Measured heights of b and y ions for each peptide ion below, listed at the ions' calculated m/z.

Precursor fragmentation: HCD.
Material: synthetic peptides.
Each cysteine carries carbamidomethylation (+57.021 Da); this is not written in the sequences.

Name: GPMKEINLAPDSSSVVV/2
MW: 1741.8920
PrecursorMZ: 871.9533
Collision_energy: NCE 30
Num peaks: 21
118.086 2 y1
217.155 27 y2
286.122 2 b3
414.217 8 b4
442.239 4 b8++
477.758 4 b9++
543.260 8 b5
627.313 4 b12++
656.344 20 b6
714.345 6 b14++
763.880 6 b15++
770.387 13 b7
789.399 24 y8
860.436 7 y9
883.471 26 b8
954.508 100 b9
1166.587 6 b11
1253.620 4 b12
1340.651 5 b13
1427.683 5 b14
1526.752 10 b15

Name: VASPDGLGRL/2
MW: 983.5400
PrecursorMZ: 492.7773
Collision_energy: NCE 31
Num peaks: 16
132.102 1 y1
171.113 55 b2
258.145 17 b3
288.203 2 y2
345.224 17 y3
355.198 9 b4
364.208 100 y7++
407.725 33 y8++
458.309 7 y4
470.225 2 b5
515.330 69 y5
630.357 53 y6
640.330 3 b7
727.410 84 y7
814.442 58 y8
885.479 29 y9

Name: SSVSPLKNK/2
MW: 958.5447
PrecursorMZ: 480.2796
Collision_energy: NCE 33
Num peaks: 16
147.113 61 y1
175.071 36 b2
261.156 36 y2
274.140 16 b3
300.197 28 y5++
343.713 27 y6++
361.172 10 b4
389.251 25 y3
393.248 8 y7++
407.227 22 b8++
436.764 10 y8++
502.335 12 y4
599.388 92 y5
686.420 100 y6
785.488 29 y7
872.520 4 y8

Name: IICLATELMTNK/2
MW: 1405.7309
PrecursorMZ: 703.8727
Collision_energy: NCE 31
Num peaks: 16
147.113 13 y1
227.175 43 b2
261.156 15 y2
362.203 31 y3
387.206 68 b3
493.244 27 y4
500.290 5 b4
571.327 2 b5
590.789 9 y10++
606.328 24 y5
735.371 18 y6
836.418 54 y7
907.455 100 y8
1020.539 52 y9
1180.570 91 y10
1293.654 7 y11

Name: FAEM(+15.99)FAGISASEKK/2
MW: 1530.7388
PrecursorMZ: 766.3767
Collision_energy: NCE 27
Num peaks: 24
147.113 15 y1
219.113 43 b2
275.208 22 y2
348.155 28 b3
404.250 4 y3
491.282 16 y4
495.191 28 b4
562.320 16 y5
592.803 32 y11++
642.259 15 b5
649.352 69 y6
657.324 53 y12++
692.842 32 y13++
713.296 12 b6
762.436 18 y7
770.318 8 b7
819.457 100 y8
883.402 16 b8
890.494 87 y9
1037.563 86 y10
1041.471 5 b10
1184.598 26 y11
1313.641 14 y12
1385.641 4 b13

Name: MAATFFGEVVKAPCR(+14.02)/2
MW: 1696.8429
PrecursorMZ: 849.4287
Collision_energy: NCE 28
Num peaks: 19
203.085 5 b2
274.122 7 b3
375.170 7 b4
446.218 37 y3
517.255 44 y4
522.238 8 b5
588.813 22 y10++
645.350 36 y5
662.348 38 y11++
712.871 38 y12++
744.419 49 y6
748.390 37 y13++
783.909 11 y14++
843.487 28 y7
972.530 10 y8
1029.551 100 y9
1176.619 83 y10
1252.639 25 b12
1323.688 39 y11

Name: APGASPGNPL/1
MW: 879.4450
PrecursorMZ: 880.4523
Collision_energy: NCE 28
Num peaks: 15
169.097 1 b2
226.119 3 b3
229.155 15 y2
297.156 2 b4
343.198 5 y3
384.188 14 b5
481.241 2 b6
497.272 100 y5
538.262 6 b7
584.304 22 y6
652.305 61 b8
655.341 1 y7
712.362 2 y8
749.358 3 b9
809.415 10 y9

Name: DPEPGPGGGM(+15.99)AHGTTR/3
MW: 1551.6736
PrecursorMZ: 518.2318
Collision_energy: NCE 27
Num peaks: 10
213.087 12 b2
342.130 21 b3
434.236 2 y4
452.209 2 y9++
480.719 4 y10++
496.204 1 b5
529.246 16 y11++
557.757 15 y12++
606.283 100 y13++
670.804 2 y14++

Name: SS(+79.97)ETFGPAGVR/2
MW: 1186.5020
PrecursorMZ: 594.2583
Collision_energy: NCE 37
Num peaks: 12
175.119 49 y1
250.153 4 y5++
255.038 3 b2
274.187 2 y2
331.209 8 y3
384.080 6 b3
402.246 4 y4
499.299 32 y5
556.320 100 y6
703.389 65 y7
804.436 94 y8
933.479 8 y9

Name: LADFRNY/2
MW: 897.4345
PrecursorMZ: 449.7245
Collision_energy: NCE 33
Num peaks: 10
182.081 35 y1
185.128 16 b2
296.124 3 y2
300.155 4 b3
452.225 7 y3
599.294 100 y4
603.325 10 b5
714.321 83 y5
717.368 2 b6
785.358 63 y6

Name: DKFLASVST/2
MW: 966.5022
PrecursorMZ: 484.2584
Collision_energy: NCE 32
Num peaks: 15
120.066 80 y1
207.098 100 y2
244.129 19 b2
288.163 3 b5++
306.166 3 y3
331.679 2 b6++
391.198 19 b3
393.198 2 y4
424.729 3 b8++
464.235 2 y5
504.282 20 b4
575.319 26 b5
662.351 37 b6
761.419 22 b7
848.451 4 b8

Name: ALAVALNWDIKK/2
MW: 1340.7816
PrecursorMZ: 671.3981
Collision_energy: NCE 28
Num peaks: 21
147.113 8 y1
185.128 49 b2
256.166 84 b3
275.208 14 y2
355.234 24 b4
388.292 11 y3
426.271 19 b5
458.766 3 y7++
494.285 11 y8++
503.319 8 y4
539.355 5 b6
543.819 30 y9++
579.338 62 y10++
635.880 11 y11++
689.398 11 y5
803.441 35 y6
916.525 46 y7
954.504 3 b9
987.562 100 y8
1086.631 32 y9
1157.668 38 y10

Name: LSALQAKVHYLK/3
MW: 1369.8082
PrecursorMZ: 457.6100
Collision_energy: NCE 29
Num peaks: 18
147.113 15 y1
201.123 11 b2
260.197 10 y2
272.160 7 b3
423.260 8 y3
429.763 3 y7++
493.793 8 y8++
550.335 21 y9++
556.317 4 b10++
560.319 8 y4
585.853 45 y10++
629.369 100 y11++
659.388 8 y5
787.482 7 y6
858.520 18 y7
986.578 10 y8
1099.662 1 y9
1111.626 4 b10